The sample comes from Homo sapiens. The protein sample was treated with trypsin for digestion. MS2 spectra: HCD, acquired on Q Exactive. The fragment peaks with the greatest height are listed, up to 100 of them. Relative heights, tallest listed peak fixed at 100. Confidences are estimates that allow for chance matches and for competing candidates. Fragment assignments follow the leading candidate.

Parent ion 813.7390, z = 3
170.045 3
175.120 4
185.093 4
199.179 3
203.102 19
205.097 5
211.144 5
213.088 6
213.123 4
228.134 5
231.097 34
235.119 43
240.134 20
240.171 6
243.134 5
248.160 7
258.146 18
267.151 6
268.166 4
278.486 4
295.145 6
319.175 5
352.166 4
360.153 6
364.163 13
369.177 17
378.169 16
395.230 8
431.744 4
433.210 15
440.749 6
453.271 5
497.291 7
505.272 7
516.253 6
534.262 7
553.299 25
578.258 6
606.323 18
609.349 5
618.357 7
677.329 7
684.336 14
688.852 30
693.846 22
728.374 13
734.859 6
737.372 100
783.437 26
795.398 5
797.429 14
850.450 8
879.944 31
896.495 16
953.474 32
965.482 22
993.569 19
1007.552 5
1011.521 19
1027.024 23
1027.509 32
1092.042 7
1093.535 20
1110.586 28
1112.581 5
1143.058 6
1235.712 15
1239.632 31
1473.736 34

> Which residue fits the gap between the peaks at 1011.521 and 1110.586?
Spacing 99.065 -> valine (V), residue mass 99.068.

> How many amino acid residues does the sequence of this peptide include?
Residues: 22.

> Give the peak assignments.
185.09 is int. DP-CO | 203.10 is int. TE-CO | 205.10 is int. FG | 213.09 is int. DP | 231.10 is int. TE | 235.12 is int. PH | 240.13 is b3-H2O | 248.16 is y2 | 258.15 is b3 | 267.15 is int. FF-CO | 295.15 is int. FF | 352.17 is int. FFG | 364.16 is int. PHE | 369.18 is b4-H2O | 378.17 is int. TEF | 395.23 is y3 | 433.21 is int. FGLD | 516.25 is b5-H2O | 534.26 is b5 | 553.30 is y5 | 578.26 is int. PHEVD | 677.33 is int. PHEVDV | 684.34 is y6 | 688.85 is y12^2 | 728.37 is y13-H2O^2 | 737.37 is y13^2 | 797.43 is y7 | 879.94 is y16^2 | 896.50 is y8 | 953.47 is y17^2 | 1011.52 is y9 | 1027.02 is y18^2 | 1110.59 is y10 | 1239.63 is y11 | 1473.74 is y13

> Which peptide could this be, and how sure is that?
GVTEFFGLDPHEVDVLMGTFTK
Assignment confidence: firm, 99%

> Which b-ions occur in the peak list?
b3 and b5.